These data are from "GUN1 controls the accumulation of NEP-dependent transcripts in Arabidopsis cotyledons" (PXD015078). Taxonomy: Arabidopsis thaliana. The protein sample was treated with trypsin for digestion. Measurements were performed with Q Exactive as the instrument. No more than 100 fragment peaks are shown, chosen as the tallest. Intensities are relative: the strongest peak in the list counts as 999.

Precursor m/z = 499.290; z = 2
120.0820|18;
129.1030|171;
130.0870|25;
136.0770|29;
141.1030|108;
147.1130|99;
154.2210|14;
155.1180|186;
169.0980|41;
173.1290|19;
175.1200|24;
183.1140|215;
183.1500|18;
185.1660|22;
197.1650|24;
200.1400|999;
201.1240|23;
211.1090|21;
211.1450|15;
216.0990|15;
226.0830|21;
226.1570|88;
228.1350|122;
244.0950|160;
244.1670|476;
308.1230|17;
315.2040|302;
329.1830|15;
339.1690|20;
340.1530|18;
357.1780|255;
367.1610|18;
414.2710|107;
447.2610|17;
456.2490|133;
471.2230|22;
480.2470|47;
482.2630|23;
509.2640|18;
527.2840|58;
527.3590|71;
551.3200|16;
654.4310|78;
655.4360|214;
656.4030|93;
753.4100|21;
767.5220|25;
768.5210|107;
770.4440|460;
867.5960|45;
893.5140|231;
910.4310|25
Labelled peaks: y1 at 147.1130, y2 at 244.1670, y3 at 315.2040, y4 at 414.2710, y5 at 527.3590, y6 at 656.4030, y7 at 770.4440, b2 at 228.1350, b4 at 471.2230, y1-H2O at 129.1030, y1-NH3 at 130.0870, y2-H2O at 226.1570, y7-NH3 at 753.4100, b2-NH3 at 211.1090, a2 at 200.1400, AP-CO internal at 141.1030, AP internal at 169.0980, NE-CO internal at 216.0990, NE-H2O internal at 226.0830, NE internal at 244.0950, INE-H2O internal at 339.1690, INE internal at 357.1780, NELV internal at 456.2490
Possible identities:
* NINELVAPK (confidence 0.99)
Modified residues: none
Monoisotopic mass: 996.5604 Da
Matched intensity: 71%
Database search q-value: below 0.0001
Neutral mass: 996.565 Da